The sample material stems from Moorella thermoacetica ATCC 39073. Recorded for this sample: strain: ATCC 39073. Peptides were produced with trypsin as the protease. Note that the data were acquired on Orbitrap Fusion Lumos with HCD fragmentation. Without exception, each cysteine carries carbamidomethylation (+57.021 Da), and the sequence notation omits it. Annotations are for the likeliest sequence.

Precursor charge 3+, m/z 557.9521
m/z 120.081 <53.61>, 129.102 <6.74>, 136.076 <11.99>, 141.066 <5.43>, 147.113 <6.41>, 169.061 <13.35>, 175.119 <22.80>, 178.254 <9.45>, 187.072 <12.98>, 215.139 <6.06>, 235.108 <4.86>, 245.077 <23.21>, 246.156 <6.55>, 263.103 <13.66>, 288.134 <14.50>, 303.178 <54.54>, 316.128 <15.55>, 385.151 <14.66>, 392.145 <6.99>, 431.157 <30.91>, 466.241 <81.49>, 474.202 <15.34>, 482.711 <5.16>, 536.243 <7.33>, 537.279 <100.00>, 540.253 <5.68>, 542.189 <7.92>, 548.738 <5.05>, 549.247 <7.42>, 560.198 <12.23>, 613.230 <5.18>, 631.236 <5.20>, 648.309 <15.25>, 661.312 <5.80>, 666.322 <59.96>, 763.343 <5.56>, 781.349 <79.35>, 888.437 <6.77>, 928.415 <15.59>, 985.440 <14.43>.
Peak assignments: {"175.12": "y1 +R", "215.14": "a2"}
Rank 1: EITEVMVNPSKDGPR (60%); alternatively none of these (40%)